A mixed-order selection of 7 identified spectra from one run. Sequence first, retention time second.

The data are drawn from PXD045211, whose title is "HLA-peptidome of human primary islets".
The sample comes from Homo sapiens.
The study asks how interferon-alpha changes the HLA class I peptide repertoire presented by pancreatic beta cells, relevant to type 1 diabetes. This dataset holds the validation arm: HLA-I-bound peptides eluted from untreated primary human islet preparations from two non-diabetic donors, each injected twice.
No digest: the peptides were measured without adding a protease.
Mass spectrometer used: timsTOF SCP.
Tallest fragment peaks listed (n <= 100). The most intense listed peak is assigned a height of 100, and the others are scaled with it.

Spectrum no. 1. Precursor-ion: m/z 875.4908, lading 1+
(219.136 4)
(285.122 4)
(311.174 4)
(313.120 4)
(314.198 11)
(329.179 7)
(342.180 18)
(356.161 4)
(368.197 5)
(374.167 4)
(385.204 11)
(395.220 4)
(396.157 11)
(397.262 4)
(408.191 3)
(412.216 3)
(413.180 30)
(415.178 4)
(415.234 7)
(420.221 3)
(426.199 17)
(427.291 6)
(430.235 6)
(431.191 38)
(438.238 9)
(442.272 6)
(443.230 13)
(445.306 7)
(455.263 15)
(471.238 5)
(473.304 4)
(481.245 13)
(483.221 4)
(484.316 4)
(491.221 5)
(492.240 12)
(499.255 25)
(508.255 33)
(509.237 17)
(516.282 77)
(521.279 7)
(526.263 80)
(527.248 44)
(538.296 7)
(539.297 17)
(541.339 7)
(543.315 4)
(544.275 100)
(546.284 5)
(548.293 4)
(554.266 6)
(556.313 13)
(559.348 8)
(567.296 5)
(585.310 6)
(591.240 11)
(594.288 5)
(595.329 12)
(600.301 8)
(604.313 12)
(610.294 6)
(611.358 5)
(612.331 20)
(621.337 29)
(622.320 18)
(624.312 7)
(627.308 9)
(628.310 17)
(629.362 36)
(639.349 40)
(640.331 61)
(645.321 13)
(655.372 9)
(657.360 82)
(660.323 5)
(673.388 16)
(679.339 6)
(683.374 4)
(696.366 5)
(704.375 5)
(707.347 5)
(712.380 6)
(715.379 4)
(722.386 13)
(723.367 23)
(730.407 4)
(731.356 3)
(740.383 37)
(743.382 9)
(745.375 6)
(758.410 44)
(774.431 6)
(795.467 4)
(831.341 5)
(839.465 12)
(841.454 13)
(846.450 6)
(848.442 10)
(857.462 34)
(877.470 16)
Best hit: TTNGGILTV [confident]
Identified fragments: b6 544.275, b7 657.360, b6-H2O 526.263, a6 516.282, b7-NH3 640.331, b8 758.410, b6-NH3 527.248, b7-H2O 639.349, b5 431.191, a7 629.362, precursor-H2O 857.462, b5-H2O 413.180, NGGI internal 342.180, y7 673.388, y7-H2O 655.372, y6 559.348, y4 445.306, y6-H2O 541.339, y8 774.431, y4-H2O 427.291, y5-H2O 484.316, y2 219.136, b4 374.167, a8 730.407, b4-H2O 356.161
Recorded at 43.8 min

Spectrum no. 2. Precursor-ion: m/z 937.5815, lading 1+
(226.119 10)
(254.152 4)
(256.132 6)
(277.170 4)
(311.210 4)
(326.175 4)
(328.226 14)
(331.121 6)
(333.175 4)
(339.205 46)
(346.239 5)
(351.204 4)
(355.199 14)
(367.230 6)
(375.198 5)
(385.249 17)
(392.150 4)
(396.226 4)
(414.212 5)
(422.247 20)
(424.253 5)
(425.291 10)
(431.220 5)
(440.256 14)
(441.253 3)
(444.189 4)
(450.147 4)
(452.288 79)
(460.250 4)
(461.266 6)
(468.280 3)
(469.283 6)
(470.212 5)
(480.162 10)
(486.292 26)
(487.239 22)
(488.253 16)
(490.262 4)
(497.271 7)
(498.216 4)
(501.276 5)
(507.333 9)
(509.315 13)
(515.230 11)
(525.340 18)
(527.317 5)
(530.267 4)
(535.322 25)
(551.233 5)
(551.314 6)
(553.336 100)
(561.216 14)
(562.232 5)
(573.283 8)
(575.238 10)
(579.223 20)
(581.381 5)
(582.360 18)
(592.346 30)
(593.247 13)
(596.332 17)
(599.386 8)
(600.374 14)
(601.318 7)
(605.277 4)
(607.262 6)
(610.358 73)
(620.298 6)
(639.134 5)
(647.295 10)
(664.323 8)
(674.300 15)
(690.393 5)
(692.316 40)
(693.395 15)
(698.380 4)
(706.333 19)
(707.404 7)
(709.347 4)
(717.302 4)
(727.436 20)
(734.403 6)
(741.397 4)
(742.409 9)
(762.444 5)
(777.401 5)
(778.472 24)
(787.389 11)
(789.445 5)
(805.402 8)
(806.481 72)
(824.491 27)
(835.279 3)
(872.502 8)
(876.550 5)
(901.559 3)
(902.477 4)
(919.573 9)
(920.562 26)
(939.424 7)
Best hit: LPQLTGPVL [confident]
Identified fragments: b5 553.336, b4 452.288, b6 610.358, b8 806.481, b3 339.205, b6-H2O 592.346, y8 824.491, precursor-NH3 920.562, y5 486.292, b5-H2O 535.322, y7 727.436, a6 582.360, a5 525.340, y4 385.249, PQLT internal 440.256, TGPV internal 355.199, y3 328.226, PQ internal 226.119, precursor-H2O 919.573, y6 599.386, b7 707.404, PQLTG internal 497.271, TGP internal 256.132, y4-H2O 367.230, b8-NH3 789.445, b7-NH3 690.393, GPV internal 254.152, a3 311.210, PQLT internal M+1 441.253, y5-H2O 468.280
Recorded at 59.7 min

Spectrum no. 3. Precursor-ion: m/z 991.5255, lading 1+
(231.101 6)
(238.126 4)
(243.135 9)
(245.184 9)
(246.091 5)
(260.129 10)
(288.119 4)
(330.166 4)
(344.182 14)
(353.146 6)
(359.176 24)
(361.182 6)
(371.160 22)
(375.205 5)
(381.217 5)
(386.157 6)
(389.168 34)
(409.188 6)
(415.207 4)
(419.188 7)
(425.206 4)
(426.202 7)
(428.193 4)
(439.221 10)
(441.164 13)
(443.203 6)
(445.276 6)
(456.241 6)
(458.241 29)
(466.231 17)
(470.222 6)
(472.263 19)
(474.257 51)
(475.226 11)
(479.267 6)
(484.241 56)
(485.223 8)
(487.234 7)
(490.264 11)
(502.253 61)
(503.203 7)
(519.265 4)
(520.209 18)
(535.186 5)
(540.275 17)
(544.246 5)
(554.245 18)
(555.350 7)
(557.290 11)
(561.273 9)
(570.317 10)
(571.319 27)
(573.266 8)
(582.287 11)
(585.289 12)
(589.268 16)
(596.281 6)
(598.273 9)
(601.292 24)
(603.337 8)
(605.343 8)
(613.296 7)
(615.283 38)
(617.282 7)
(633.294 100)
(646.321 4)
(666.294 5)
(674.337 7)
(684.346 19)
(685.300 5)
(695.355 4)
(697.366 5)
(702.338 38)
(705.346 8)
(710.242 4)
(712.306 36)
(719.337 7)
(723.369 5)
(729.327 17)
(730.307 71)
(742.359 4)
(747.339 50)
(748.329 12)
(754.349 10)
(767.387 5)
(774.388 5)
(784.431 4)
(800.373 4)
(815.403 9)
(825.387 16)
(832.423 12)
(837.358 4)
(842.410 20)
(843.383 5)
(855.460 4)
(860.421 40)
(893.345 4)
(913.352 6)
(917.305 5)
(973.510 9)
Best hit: SATELMNIL [confident]
Identified fragments: b6 633.294, b7-NH3 730.307, b5 502.253, b5-H2O 484.241, a5 474.257, b7 747.339, b8 860.421, b6-H2O 615.283, b4 389.168, LMN internal 359.176, b4-H2O 371.160, b8-H2O 842.410, y4-H2O 472.263, b7-H2O 729.327, TEL internal 344.182, a8 832.423, TELM internal 475.226, y4 490.264, b3 260.129, EL internal 243.135, y2 245.184, precursor-H2O 973.510, a7 719.337, TE internal 231.101, b8-NH3 843.383, MN internal 246.091
Recorded at 64.6 min

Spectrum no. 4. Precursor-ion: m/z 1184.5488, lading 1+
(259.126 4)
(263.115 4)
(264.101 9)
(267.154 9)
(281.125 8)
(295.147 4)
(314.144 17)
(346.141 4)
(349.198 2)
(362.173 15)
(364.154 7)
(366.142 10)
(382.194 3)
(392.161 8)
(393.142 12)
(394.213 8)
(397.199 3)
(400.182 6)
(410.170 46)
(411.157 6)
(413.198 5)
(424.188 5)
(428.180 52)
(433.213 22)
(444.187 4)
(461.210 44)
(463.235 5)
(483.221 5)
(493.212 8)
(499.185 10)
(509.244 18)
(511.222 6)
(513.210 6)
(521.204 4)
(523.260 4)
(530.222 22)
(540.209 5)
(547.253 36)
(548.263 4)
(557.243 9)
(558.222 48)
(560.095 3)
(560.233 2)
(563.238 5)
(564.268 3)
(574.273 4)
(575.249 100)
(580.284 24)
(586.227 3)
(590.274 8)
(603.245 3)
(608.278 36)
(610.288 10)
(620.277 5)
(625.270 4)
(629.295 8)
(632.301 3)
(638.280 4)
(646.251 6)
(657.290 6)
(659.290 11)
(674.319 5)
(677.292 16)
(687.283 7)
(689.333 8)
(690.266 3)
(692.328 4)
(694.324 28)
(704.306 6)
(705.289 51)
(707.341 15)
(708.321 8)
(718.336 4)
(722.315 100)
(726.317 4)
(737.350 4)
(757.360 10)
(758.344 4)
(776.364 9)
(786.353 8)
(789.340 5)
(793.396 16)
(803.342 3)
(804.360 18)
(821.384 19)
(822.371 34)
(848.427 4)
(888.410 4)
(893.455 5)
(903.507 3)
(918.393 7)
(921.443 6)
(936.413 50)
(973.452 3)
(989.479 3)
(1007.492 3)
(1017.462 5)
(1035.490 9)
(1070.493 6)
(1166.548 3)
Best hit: NPSEFFVDVM [confident]
Identified fragments: b5 575.249, b6 722.315, b4 428.180, b6-NH3 705.289, b8 936.413, b5-NH3 558.222, PSEF internal 461.210, a5 547.253, PSEFF internal 608.278, a6 694.324, b7 821.384, b7-NH3 804.360, FFVD internal 509.244, a7 793.396, FVD internal 362.173, PSEFFV internal 707.341, y5 610.288, y6 757.360, b5-H2O 557.243, b9 1035.490, FF-CO internal 267.154, FFV internal 394.213, y3 364.154, b8-H2O 918.393, a4 400.182, SEFF internal 511.222, y9 1070.493, b6-H2O 704.306, b9-H2O 1017.462, EFF internal 424.188, a5 M+1 548.263, EFFV internal 523.260, FF internal 295.147, y3-H2O 346.141, a9 1007.492, y8 973.452
Recorded at 67.9 min

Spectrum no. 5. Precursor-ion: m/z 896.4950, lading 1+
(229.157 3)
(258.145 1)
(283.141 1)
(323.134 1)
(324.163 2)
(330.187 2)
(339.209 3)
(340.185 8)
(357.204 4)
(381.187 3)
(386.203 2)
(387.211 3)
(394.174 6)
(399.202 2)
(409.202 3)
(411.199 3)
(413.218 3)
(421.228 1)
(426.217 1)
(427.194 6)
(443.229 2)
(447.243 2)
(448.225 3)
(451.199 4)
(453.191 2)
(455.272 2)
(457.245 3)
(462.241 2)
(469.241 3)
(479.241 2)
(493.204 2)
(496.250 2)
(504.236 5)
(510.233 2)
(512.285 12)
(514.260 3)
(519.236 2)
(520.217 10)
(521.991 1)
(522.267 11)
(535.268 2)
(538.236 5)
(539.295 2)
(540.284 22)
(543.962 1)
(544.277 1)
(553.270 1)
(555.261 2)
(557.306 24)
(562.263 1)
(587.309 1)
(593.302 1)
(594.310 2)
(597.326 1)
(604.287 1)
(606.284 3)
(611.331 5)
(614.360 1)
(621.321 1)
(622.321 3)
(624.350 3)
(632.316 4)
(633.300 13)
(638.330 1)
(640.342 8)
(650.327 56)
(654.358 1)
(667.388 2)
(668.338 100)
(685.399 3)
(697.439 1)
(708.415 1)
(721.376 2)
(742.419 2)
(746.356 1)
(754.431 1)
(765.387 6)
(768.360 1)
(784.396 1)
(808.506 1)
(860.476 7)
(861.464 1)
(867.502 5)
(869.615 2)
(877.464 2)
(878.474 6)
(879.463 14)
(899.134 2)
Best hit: GPGAGSLQPL [confident]
Identified fragments: b8 668.338, b8-H2O 650.327, b7 540.284, precursor-NH3 879.463, a7 512.285, b7-H2O 522.267, a8 640.342, b6 427.194, b9 765.387, precursor-H2O 878.474, y3 357.204, y3-H2O 339.209, y2 229.157, y7 685.399, y7-H2O 667.388, a6 399.202, GSLQ internal 386.203, y8 742.419, y6-NH3 597.326, y6 614.360, GSL internal 258.145, b4 283.141
Recorded at 39.5 min

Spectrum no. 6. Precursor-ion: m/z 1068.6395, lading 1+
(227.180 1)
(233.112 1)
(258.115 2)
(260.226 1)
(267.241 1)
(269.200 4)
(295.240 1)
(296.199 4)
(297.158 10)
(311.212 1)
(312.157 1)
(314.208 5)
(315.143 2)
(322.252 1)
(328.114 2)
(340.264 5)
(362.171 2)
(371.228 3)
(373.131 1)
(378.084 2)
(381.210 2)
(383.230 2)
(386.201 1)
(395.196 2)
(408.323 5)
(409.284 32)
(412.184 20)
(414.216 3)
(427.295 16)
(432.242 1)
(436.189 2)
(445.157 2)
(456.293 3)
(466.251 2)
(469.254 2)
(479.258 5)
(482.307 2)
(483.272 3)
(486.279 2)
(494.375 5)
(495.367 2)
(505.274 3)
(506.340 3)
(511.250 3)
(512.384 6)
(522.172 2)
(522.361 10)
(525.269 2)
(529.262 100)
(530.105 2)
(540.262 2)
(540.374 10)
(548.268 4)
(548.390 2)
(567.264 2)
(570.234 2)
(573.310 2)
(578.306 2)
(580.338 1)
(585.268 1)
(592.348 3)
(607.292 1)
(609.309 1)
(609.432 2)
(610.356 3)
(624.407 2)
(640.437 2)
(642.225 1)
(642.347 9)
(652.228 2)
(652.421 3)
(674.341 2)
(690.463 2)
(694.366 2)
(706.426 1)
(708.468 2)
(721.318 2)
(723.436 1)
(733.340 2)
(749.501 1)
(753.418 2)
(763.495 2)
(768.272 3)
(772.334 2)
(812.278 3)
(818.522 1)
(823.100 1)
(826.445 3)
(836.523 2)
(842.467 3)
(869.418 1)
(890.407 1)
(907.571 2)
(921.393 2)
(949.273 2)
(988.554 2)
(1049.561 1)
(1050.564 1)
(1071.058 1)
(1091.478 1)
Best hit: LLLSLPAGADV [confident]
Identified fragments: y6 529.262, PAGAD internal 412.184, b4 427.295, PAGA internal 297.158, b5-H2O 522.361, b5 540.374, y7 642.347, a5 512.384, b3 340.264, LLS internal 314.208, LLS-H2O internal 296.199, y9 842.467, y6-H2O 511.250, b9 836.523, b7-H2O 690.463, b7 708.468, y2 233.112, b9-H2O 818.522, b2 227.180
Recorded at 65.6 min

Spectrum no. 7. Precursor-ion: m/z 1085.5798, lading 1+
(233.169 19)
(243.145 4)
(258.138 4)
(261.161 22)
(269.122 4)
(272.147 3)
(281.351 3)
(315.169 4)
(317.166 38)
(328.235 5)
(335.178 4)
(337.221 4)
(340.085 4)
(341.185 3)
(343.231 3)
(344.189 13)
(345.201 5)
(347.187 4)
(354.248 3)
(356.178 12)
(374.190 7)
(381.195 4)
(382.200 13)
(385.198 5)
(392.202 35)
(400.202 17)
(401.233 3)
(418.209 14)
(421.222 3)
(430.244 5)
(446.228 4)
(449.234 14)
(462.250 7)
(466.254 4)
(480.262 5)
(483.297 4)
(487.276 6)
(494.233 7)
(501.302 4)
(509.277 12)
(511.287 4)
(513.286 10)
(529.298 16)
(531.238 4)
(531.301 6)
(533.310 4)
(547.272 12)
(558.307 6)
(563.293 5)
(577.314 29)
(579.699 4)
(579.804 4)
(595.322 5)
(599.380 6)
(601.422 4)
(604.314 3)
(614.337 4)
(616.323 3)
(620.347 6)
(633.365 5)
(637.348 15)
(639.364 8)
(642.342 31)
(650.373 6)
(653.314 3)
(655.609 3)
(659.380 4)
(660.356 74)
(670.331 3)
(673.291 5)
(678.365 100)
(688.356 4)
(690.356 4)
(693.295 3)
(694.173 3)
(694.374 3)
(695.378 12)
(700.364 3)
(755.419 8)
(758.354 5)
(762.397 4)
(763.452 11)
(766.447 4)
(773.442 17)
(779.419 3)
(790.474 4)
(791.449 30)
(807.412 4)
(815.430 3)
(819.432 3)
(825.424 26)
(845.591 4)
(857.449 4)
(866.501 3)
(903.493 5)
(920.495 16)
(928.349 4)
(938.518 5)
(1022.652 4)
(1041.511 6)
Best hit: FIMGKTIEF [confident]
Identified fragments: b6 678.365, b6-H2O 660.356, MGK internal 317.166, b3 392.202, b7 791.449, b5 577.314, y7 825.424, b2 261.161, a2 233.169, b7-H2O 773.442, b8 920.495, y5 637.348, b4 449.234, MGKT internal 418.209, TIE internal 344.189, y4 509.277, a7 763.452, y5-NH3 620.347, a6 650.373, y8 938.518, IMGK internal 430.244, b8-NH3 903.493, y7-H2O 807.412, a4 421.222, KTI internal 343.231, y6 694.374
Recorded at 52.2 min